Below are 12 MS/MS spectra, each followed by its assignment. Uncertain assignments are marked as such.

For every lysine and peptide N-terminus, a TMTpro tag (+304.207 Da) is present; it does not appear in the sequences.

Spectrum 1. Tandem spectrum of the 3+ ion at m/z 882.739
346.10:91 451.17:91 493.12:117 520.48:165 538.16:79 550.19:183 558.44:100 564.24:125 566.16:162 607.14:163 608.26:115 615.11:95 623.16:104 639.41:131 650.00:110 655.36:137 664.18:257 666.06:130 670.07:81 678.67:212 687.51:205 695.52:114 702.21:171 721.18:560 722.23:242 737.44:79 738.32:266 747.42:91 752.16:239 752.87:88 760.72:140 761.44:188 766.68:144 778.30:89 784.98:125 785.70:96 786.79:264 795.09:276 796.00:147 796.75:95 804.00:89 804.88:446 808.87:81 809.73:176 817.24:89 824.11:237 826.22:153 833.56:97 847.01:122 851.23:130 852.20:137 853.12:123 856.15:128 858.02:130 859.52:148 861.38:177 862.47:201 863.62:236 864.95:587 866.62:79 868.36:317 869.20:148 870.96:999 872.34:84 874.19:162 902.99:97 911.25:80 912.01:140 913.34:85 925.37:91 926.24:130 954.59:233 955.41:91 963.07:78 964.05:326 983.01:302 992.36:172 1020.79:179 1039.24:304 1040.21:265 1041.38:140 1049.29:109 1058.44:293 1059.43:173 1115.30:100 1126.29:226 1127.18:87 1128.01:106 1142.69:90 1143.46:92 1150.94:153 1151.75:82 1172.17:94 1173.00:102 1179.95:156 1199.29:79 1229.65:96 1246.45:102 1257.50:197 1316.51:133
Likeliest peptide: GGFGGGSSFGGGSGFSGGGFGGGGFGGGR - almost certain
Calculated monoisotopic mass: 2645.1968 Da
Explained intensity: 29%
Bonds covered: 17 of 28
Taxon: Homo sapiens
Marked peaks: 346.10 is y4+; 493.12 is y5+; 538.16 is a3+; 550.19 is y6+; 566.16 is b3+; 607.14 is y7+; 623.16 is b4+; 664.18 is y8+; 721.18 is y9+; 722.23 is y9+ isotope; 737.44 is b6+; 760.72 is b15++; 861.38 is b18++; 868.36 is y10+ or y21++; 911.25 is b8+; 912.01 is y22++; 925.37 is y11+; 963.07 is b20++; 983.01 is b21-H2O++; 1039.24 is y13+; 1058.44 is b9+; 1059.43 is b9+ isotope; 1115.30 is b10+; 1126.29 is y14+; 1127.18 is y14+ isotope; 1150.94 is b25++; 1316.51 is b13+

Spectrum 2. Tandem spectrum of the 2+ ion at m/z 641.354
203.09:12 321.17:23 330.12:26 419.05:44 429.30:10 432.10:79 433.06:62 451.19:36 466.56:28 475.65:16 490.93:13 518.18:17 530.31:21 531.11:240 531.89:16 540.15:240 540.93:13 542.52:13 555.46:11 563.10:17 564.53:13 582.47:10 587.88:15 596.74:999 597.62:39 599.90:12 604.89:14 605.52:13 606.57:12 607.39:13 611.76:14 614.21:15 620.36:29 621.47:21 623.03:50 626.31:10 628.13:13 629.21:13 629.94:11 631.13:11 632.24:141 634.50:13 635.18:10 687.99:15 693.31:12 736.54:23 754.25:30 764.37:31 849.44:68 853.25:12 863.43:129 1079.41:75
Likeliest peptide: QPYAVSELA - almost certain
Calculated monoisotopic mass: 1280.6937 Da
Explained intensity: 18%
Bonds covered: 5 of 8
Taxon: Homo sapiens
Marked peaks: 419.05 is y4+; 530.31 is b2+; 632.24 is precursor-H2O++; 764.37 is b4+; 849.44 is y8+; 863.43 is b5+; 1079.41 is b7+

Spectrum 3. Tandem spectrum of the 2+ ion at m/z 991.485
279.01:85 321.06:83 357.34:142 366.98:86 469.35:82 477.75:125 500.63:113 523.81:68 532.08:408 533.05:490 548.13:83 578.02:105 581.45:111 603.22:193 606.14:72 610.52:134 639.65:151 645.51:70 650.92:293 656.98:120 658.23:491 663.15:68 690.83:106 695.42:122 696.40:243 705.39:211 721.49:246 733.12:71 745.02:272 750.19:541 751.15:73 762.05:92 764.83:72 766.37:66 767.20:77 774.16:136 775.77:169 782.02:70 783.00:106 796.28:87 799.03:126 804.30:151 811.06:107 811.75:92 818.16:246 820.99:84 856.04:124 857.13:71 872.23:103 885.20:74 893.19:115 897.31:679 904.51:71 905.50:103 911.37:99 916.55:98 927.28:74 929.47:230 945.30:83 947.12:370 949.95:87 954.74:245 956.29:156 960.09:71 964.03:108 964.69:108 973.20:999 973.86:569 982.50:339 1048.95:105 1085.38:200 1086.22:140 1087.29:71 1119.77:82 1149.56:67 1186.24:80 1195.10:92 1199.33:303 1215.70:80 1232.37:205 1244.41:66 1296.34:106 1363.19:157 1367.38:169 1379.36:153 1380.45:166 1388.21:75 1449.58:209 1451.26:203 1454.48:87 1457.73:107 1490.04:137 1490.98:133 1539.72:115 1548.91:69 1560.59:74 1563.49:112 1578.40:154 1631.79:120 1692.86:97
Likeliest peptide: NIAFFSTNC[+47.9847]VEGTAR - highly likely
Calculated monoisotopic mass: 1980.9536 Da
Explained intensity: 28%
Bonds covered: 7 of 14
Taxon: Homo sapiens
Marked peaks: 532.08 is b2+; 533.05 is y5+; 603.22 is b3+; 733.12 is b4-NH3+; 750.19 is b4+; 751.15 is b4+ isotope; 783.00 is y7+; 897.31 is y8+ or b5+; 956.29 is a6+; 982.50 is precursor-H2O++; 1085.38 is b7+ or y10+; 1199.33 is b8+; 1232.37 is y11+; 1379.36 is y12+; 1449.58 is b10+; 1560.59 is b11-H2O+; 1563.49 is y14+; 1578.40 is b11+

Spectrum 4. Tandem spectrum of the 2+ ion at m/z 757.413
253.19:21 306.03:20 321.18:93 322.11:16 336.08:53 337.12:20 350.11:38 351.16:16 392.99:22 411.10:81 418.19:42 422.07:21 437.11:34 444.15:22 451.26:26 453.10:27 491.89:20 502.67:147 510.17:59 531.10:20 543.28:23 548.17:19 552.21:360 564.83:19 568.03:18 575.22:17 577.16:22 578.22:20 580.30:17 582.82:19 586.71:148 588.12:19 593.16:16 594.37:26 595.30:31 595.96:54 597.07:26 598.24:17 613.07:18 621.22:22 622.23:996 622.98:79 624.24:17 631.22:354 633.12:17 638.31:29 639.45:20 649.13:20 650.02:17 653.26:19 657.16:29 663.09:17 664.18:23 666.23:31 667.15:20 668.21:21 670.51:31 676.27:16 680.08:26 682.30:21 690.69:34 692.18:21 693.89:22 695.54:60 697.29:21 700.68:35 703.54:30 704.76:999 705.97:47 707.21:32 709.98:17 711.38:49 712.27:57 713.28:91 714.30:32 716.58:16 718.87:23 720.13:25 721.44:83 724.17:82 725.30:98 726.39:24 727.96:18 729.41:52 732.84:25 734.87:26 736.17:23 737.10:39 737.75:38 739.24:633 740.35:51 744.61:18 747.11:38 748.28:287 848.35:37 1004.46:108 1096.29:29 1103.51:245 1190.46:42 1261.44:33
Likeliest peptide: LSNTQGVVSAFS - highly likely
Calculated monoisotopic mass: 1512.8109 Da
Explained intensity: 13%
Bonds covered: 6 of 11
Taxon: Homo sapiens
Marked peaks: 253.19 is y2+; 411.10 is y4+; 418.19 is b1+; 510.17 is y5+; 666.23 is y7+; 748.28 is precursor-H2O++; 848.35 is b5+; 1004.46 is b7+; 1103.51 is b8+; 1190.46 is b9+

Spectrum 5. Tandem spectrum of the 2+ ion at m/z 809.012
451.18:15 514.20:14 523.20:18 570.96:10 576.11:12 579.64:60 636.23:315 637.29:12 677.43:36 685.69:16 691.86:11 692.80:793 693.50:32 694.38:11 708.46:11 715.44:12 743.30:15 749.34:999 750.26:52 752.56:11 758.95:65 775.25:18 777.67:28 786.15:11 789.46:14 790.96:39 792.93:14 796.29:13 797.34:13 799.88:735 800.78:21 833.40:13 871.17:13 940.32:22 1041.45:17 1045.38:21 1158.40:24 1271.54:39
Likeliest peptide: ASITPGTILIILT - highly likely
Calculated monoisotopic mass: 1616.0085 Da
Explained intensity: 25%
Bonds covered: 4 of 12
Taxon: Homo sapiens
Marked peaks: 677.43 is b4+; 799.88 is precursor-H2O++; 940.32 is y9+; 1045.38 is b8+; 1158.40 is b9+; 1271.54 is b10+

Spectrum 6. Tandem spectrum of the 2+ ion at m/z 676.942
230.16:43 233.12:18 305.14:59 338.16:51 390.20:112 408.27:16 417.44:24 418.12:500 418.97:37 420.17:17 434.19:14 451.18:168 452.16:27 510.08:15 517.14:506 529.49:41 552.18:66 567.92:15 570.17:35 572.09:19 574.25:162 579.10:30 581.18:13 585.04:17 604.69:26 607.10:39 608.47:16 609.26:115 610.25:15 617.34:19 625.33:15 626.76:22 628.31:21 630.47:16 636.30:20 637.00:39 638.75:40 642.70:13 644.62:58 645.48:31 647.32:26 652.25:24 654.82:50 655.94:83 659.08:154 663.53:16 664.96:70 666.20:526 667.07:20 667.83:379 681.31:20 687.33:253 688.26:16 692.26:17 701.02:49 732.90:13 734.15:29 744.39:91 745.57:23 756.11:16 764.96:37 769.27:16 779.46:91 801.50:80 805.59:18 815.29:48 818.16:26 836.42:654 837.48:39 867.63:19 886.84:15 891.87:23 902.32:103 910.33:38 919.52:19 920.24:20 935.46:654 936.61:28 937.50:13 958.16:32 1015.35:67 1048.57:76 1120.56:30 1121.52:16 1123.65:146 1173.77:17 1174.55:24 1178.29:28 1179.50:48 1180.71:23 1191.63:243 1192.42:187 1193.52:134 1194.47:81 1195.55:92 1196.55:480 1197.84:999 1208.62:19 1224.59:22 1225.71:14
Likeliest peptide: LVGLGGTK - almost certain
Calculated monoisotopic mass: 1351.8684 Da
Explained intensity: 51%
Bonds covered: 7 of 7
Taxon: Homo sapiens
Marked peaks: 390.20 is a1+; 418.12 is b1+; 418.97 is b1+ isotope; 451.18 is y1+; 452.16 is y1+ isotope; 517.14 is b2+; 552.18 is y2+; 574.25 is b3+; 609.26 is y3+; 610.25 is y3+ isotope; 666.20 is y4+; 667.07 is y4+ isotope; 667.83 is precursor-H2O++; 687.33 is b4+; 688.26 is b4+ isotope; 744.39 is b5+; 745.57 is b5+ isotope; 779.46 is y5+; 801.50 is b6+; 836.42 is y6+; 837.48 is y6+ isotope; 902.32 is b7+; 935.46 is y7+; 936.61 is y7+ isotope

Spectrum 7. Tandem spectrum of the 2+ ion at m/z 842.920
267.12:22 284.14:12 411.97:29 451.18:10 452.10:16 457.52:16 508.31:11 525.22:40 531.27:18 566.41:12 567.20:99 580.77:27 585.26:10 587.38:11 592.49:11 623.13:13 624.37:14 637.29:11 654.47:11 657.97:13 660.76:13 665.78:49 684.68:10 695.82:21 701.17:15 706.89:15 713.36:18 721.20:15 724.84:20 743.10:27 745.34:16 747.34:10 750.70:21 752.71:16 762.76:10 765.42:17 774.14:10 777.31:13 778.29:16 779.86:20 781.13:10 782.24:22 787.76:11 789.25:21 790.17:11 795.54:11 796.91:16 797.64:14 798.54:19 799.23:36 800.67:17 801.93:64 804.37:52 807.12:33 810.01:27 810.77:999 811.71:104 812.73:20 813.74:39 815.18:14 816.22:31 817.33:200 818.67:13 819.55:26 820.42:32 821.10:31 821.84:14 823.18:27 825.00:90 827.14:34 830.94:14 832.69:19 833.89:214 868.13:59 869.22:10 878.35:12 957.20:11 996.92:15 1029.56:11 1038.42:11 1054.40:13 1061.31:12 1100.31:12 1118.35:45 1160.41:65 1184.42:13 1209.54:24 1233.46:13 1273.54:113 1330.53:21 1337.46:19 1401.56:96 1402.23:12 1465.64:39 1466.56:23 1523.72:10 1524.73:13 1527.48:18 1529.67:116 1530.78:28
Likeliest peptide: FDSYPM[+15.9949]VLGAQH - almost certain
Calculated monoisotopic mass: 1683.8251 Da
Explained intensity: 29%
Bonds covered: 7 of 11
Taxon: Homo sapiens
Marked peaks: 267.12 is y2-NH3+; 411.97 is y4+; 525.22 is y5+; 567.20 is b2+; 789.25 is a4+; 799.23 is b4-H2O+; 817.33 is b4+; 833.89 is precursor-H2O++; 1118.35 is y10+; 1160.41 is b7+; 1273.54 is b8+; 1330.53 is b9+; 1401.56 is b10+; 1529.67 is b11+; 1530.78 is b11+ isotope

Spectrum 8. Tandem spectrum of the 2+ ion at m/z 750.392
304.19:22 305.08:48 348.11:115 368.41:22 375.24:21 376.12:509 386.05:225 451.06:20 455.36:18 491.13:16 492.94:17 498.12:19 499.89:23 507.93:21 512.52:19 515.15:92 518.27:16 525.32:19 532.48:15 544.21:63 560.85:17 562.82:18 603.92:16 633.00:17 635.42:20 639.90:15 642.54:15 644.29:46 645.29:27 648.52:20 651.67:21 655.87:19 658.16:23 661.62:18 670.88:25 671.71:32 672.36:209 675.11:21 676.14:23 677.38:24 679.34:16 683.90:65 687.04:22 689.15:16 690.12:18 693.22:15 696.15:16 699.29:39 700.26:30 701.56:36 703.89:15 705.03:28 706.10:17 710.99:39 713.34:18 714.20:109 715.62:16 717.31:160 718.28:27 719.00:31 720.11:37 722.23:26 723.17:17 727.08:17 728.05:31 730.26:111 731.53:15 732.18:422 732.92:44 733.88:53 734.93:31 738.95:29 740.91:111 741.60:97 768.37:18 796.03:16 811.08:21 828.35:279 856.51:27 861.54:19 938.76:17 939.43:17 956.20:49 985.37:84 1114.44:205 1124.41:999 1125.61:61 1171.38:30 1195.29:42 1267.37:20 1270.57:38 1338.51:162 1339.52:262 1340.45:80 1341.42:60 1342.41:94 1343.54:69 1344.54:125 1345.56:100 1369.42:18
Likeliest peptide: APAQPSEEGPGR - almost certain
Calculated monoisotopic mass: 1498.7701 Da
Explained intensity: 47%
Bonds covered: 7 of 11
Taxon: Homo sapiens
Marked peaks: 348.11 is a1+; 376.12 is b1+; 386.05 is y4+; 515.15 is y5+; 544.21 is b3+; 672.36 is b4+; 714.20 is y7-NH3+; 741.60 is precursor-H2O++; 828.35 is y8+; 856.51 is b6+; 985.37 is b7+; 1114.44 is b8+; 1124.41 is y11+; 1125.61 is y11+ isotope; 1171.38 is b9+

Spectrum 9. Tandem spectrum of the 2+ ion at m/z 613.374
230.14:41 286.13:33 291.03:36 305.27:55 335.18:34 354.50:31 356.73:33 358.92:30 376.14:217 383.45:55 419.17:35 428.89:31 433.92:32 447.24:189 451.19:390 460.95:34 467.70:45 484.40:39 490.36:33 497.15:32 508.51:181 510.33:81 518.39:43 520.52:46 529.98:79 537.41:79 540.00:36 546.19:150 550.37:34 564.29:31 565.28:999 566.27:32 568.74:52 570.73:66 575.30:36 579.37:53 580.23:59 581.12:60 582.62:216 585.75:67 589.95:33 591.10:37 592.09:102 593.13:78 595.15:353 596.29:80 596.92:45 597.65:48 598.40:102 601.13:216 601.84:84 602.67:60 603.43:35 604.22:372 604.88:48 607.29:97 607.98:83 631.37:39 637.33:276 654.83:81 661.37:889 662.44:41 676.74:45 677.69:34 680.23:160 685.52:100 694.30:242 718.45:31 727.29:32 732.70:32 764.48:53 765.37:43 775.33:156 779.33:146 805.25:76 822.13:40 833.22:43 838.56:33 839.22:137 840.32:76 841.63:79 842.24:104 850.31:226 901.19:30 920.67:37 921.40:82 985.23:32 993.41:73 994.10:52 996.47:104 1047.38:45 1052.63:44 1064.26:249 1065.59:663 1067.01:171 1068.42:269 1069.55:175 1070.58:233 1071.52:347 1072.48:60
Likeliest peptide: AAVDGGK - almost certain
Calculated monoisotopic mass: 1224.7323 Da
Explained intensity: 35%
Bonds covered: 6 of 6
Taxon: Homo sapiens
Marked peaks: 376.14 is b1+; 419.17 is a2+; 447.24 is b2+; 451.19 is y1+; 518.39 is a3+; 546.19 is b3+; 565.28 is y3+; 566.27 is y3+ isotope; 604.22 is precursor-H2O++; 661.37 is b4+; 662.44 is b4+ isotope; 680.23 is y4+; 718.45 is b5+; 775.33 is b6+; 779.33 is y5+; 850.31 is y6+

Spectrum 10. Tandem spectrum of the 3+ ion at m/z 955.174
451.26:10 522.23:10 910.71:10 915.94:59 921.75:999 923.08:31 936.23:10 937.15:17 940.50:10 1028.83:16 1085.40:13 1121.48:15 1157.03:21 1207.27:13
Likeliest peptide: M[+15.9949]AAGGPGAGSAAPVSSTSSLPLAALNMR isolated at M+1 - less likely or NRPEDYQGGRTGEAIVDAALSALR - less likely or MAAGGP[+15.9949]GAGSAAPVSSTSSLPLAALNMR isolated at M+1 - less likely or MAAGGPGAGSAAPVSSTSSLPLAALNM[+15.9949]R isolated at M+1 - less likely
Marked peaks, taking the likeliest candidate: no ion series assigned

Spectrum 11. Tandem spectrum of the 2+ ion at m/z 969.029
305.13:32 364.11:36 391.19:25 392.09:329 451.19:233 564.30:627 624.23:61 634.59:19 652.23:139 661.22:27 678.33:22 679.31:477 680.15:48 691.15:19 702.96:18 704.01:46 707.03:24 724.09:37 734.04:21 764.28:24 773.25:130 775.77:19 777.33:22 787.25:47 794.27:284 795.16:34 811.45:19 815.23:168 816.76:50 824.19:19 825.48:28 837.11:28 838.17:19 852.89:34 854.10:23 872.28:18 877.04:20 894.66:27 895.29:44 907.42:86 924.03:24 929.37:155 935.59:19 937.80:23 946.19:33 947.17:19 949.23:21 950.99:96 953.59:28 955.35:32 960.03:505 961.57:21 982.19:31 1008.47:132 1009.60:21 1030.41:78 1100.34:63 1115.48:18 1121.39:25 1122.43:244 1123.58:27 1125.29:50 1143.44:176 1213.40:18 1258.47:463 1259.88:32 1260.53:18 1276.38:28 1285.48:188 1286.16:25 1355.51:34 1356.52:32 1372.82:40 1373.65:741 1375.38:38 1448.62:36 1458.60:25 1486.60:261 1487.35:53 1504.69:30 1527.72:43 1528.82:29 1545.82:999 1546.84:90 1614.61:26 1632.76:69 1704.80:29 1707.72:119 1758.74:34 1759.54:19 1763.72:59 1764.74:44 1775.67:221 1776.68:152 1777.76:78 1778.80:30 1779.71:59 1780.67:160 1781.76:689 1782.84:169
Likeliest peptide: SPYYNTIDDLK - almost certain
Calculated monoisotopic mass: 1936.0439 Da
Explained intensity: 67%
Bonds covered: 10 of 10
Taxon: Homo sapiens
Marked peaks: 364.11 is a1+; 392.09 is b1+; 451.19 is y1+; 564.30 is y2+; 624.23 is a3+; 652.23 is b3+; 661.22 is y3-H2O+; 679.31 is y3+; 680.15 is y3+ isotope; 773.25 is y10++; 777.33 is y4-NH3+; 787.25 is a4+; 794.27 is y4+; 795.16 is y4+ isotope; 815.23 is b4+; 907.42 is y5+; 929.37 is b5+; 960.03 is precursor-H2O++; 1008.47 is y6+; 1009.60 is y6+ isotope; 1030.41 is b6+; 1122.43 is y7+; 1123.58 is y7+ isotope; 1143.44 is b7+; 1258.47 is b8+; 1285.48 is y8+; 1355.51 is b9-H2O+; 1373.65 is b9+; 1448.62 is y9+; 1458.60 is a10+; 1486.60 is b10+; 1527.72 is y10-H2O+; 1528.82 is y10-H2O+ isotope; 1545.82 is y10+; 1546.84 is y10+ isotope

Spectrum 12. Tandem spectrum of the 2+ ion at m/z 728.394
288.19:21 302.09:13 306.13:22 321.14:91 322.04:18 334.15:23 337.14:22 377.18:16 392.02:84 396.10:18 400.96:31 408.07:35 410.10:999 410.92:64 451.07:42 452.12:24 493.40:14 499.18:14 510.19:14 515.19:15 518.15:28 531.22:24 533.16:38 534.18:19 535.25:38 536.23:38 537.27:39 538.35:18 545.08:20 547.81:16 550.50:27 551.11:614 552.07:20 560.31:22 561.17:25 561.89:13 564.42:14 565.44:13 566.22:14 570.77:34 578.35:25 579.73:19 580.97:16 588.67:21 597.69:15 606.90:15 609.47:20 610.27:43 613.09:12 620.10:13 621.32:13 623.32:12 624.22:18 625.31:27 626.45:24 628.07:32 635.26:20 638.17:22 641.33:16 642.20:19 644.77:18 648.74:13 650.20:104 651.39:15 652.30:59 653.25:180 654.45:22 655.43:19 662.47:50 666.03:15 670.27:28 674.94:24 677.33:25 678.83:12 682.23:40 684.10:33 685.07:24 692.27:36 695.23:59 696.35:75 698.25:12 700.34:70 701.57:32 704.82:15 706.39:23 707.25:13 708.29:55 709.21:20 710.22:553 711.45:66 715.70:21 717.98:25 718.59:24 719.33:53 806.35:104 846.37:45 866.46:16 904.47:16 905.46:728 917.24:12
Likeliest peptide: FSAPVVPSSFN - highly likely
Calculated monoisotopic mass: 1454.7730 Da
Explained intensity: 29%
Bonds covered: 3 of 10
Taxon: Homo sapiens
Marked peaks: 533.16 is y5-H2O+; 551.11 is y5+; 552.07 is y5+ isotope; 610.27 is b3+; 650.20 is y6+; 651.39 is y6+ isotope; 806.35 is b5+; 846.37 is y8+; 905.46 is b6+

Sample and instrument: The sample under study is from Homo sapiens. The sample: strain: THP-1; material: cells, anti-FLAG immunoprecipitate; treatment: anti-FLAG pull-down; mixed bait: parental, FLAG-KANSL2, FLAG-KANSL3, FLAG-KAT8. The protein sample was treated with trypsin for digestion. The peptide ions were fragmented by CID; the mass spectrometer was Orbitrap Fusion Lumos. Low-resolution MS/MS; allow 0.5 m/z on fragment masses.